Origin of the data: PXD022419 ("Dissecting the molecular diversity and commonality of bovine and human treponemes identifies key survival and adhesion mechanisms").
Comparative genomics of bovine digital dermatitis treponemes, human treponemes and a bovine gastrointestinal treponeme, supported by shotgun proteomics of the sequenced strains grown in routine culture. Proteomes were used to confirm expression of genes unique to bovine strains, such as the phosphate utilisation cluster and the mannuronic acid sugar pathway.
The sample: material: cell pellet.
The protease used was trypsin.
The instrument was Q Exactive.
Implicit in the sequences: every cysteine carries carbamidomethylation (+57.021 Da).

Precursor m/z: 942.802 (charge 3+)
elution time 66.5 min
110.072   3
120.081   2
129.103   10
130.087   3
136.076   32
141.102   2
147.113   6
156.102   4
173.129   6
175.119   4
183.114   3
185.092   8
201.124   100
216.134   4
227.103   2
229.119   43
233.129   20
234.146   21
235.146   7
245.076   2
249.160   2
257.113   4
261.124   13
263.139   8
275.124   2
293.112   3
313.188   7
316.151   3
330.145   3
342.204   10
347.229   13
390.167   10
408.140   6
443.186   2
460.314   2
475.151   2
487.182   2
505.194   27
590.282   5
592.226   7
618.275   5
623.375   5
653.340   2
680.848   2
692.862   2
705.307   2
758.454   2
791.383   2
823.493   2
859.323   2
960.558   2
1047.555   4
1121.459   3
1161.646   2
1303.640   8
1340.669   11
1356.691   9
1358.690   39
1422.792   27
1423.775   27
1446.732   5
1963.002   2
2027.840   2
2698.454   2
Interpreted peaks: 147.113 y1 +K, 234.146 y2 +S, 347.229 y3 +I, 460.314 y4 +I, 623.375 y5 +Y, 823.493 y7 +TV, 960.558 y8 +H, 229.119 b2 +DI, 342.204 b3 +I, 129.103 y1-H2O, 130.087 y1-NH3, 216.134 y2-H2O, 201.124 a2, 185.092 SP internal, 233.129 PY-CO internal, 235.146 VY-CO internal, 245.076 ED internal, 261.124 PY internal, 263.139 VY internal, 293.112 YE internal, 316.151 DIS internal, 390.167 PYE internal, 408.140 YED internal, 505.194 PYED internal, 618.275 PYEDI internal, 705.307 PYEDIS internal, 110.072 imm. H, 136.076 imm. Y
Candidate: DIISPYEDISLNYNNDHTVYIISK
Confidence in the match: 90%
Theoretical neutral mass: 2825.3760 Da; Explained intensity: 63%; Cleavages seen: 9 of 23; Protein: NAD-dependent epimerase/dehydratase domain-containing protein (TPHV1_10084, A0A0B7GUQ1); Order taken from the database: D1-I2, S4-D16, T18-V19